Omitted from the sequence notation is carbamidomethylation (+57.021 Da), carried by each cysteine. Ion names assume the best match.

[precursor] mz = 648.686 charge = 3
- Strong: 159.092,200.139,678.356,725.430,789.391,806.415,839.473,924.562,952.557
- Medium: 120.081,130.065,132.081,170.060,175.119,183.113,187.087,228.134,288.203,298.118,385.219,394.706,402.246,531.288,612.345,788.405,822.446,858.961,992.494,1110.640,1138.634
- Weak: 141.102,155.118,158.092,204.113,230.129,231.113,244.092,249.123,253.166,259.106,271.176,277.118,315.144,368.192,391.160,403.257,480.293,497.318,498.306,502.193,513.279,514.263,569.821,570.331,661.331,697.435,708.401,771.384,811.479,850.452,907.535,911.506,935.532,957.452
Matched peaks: 175.12 [y_1] | 288.20 [y_2] | 402.25 [y_3] | 531.29 [y_4] | 678.36 [y_5] | 806.42 [y_6] | 992.49 [y_7] | 858.96 [y_13^2] | 228.13 [b_2] | 497.32 [b_4] | 725.43 [b_6] | 839.47 [b_7] | 952.56 [b_8] | 1138.63 [b_9] | 569.82 [b_9^2] | 158.09 [y_1-NH3] | 271.18 [y_2-NH3] | 385.22 [y_3-NH3] | 513.28 [y_4-H2O] | 514.26 [y_4-NH3] | 661.33 [y_5-NH3] | 788.41 [y_6-H2O] | 789.39 [y_6-NH3] | 394.71 [y_6-H2O^2] | 850.45 [y_13-NH3^2] | 480.29 [b_4-NH3] | 708.40 [b_6-NH3] | 822.45 [b_7-NH3] | 935.53 [b_8-NH3] | 200.14 [a_2] | 697.44 [a_6] | 811.48 [a_7] | 924.56 [a_8] | 1110.64 [a_9] | 244.09 [int. EN] | 249.12 [int. FE-CO] | 259.11 [int. FE-H2O] | 277.12 [int. FE] | 315.14 [int. WQ] | 391.16 [int. FEN] | 498.31 [int. LRID] | 120.08 [imm(F)] | 159.09 [imm(W)]
What it could be:
* NILRIDNLWQFENLR	99%
Intensity explained: 87%

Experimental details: Sample details: run type: standard. The spectra were recorded with HCD fragmentation. The peptides are synthetic standards.